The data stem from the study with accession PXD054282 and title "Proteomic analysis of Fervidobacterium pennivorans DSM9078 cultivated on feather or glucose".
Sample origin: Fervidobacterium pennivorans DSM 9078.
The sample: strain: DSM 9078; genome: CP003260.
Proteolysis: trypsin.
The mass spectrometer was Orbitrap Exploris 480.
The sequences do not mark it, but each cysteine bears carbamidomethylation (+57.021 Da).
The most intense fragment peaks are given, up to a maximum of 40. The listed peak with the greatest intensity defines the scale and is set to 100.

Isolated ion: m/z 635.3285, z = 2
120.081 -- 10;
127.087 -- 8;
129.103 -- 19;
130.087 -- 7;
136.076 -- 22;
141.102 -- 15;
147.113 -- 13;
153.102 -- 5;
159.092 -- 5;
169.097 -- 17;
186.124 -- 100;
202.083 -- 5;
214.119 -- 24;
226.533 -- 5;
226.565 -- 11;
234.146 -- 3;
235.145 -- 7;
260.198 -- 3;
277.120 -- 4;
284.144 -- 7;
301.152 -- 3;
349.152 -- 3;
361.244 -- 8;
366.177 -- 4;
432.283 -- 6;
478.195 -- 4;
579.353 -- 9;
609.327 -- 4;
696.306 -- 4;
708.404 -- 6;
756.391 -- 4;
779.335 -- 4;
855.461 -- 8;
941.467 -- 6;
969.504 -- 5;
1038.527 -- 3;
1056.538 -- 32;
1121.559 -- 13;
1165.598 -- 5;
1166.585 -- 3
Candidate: NVSNFEFATIK 99%
Modifications: none
Molecular formula: C58H88N14O18
Precursor mass error: +1.8 ppm
Backbone bonds with an ion: 8 of 10
Specificity: one end was not made by the enzyme
Peak labels: [(147.113, "y1"), (260.198, "y2"), (361.244, "y3"), (432.283, "y4"), (579.353, "y5"), (855.461, "y7"), (969.504, "y8"), (1056.538, "y9"), (214.119, "b2"), (301.152, "b3"), (129.103, "y1-H2O"), (130.087, "y1-NH3"), (1038.527, "y9-H2O"), (186.124, "a2"), (202.083, "int SN"), (277.120, "int FE"), (349.152, "int SNF"), (478.195, "int SNFE"), (120.081, "immonium F")]